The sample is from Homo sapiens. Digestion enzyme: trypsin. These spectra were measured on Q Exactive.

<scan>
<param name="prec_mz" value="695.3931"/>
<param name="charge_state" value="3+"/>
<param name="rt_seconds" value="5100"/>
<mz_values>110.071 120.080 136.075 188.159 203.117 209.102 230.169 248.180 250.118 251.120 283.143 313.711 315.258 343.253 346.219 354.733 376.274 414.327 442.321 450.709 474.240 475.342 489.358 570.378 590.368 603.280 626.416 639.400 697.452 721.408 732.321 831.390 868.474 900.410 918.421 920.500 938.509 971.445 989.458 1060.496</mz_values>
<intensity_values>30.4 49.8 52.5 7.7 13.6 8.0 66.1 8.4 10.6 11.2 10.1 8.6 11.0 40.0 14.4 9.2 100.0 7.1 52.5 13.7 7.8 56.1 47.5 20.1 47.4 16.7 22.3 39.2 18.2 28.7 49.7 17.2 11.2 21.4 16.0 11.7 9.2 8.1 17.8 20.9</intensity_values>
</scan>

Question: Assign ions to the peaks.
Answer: imm H (110.071), intact tag (230.169), y3^2 (313.711), y1 (376.274), b2 (474.240), y2 (489.358), b3 (603.280), y3 (626.416), y4 (697.452), b4 (732.321), b5 (831.390), b6-H2O (900.410), b6 (918.421), b7-H2O (971.445), b7 (989.458), b8 (1060.496)

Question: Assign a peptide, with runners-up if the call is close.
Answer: (tmt)-DEEEVSAALTLAHLK(tmt) (confidence 0.99)

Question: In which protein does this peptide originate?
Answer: Mediator of DNA damage checkpoint protein 1 (MDC1, Q14676), residues 406 to 420.

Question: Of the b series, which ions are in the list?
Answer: b2, b3, b4, b5, b6, b7 and b8.